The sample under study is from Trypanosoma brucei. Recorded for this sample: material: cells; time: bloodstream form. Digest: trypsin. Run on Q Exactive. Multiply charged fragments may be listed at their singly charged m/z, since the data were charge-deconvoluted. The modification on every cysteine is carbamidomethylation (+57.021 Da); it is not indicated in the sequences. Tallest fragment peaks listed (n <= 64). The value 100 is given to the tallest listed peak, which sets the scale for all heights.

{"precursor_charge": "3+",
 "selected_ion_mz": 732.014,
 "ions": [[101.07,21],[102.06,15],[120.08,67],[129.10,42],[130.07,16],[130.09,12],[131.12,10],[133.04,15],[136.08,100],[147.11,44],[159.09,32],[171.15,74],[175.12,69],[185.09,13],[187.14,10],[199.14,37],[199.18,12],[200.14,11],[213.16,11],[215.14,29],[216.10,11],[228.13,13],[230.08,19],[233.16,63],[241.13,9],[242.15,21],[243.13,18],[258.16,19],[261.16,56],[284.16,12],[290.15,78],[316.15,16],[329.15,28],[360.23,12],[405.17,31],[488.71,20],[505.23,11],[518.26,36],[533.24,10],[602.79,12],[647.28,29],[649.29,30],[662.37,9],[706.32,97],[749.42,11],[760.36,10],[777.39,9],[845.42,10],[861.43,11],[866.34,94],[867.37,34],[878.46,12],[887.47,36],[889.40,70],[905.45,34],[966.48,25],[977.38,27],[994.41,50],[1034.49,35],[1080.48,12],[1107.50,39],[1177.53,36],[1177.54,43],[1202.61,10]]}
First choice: VVPGTNYNLEIQCGMIDDR
Probability: 0.99
Mods: only the fixed ones | Monoisotopic mass: 2193.0194 Da | Explained intensity: 52% | Bond coverage: 11 of 18 | Source protein: Sodium stibogluconate resistance protein (Tb07.27E10.660, Q57ZF5) | Location: 374-392 | Measured neutral mass: 2193.020 Da | Stretches of unproven order: P3-N8, L9-E10
Peak identities:
101.07,imm(Q)
102.06,imm(E)
133.04,imm(C(cam))
136.08,imm(Y)
171.15,a2+
175.12,y1+
199.14,b2+
200.14,int(NL-CO)
215.14,int(LE-CO)
216.10,int(TN)
228.13,int(NL)
242.15,int(IQ)
243.13,int(LE)
290.15,y2+
316.15,y5-H2O++
405.17,y3+
488.71,y8-H2O++
518.26,y4+
533.24,int(PGTNY)
647.28,int(PGTNYN)
649.29,y5+
706.32,y6+
845.42,b8+
866.34,y7+
977.38,y8-NH3+
994.41,y8+
1107.50,y9+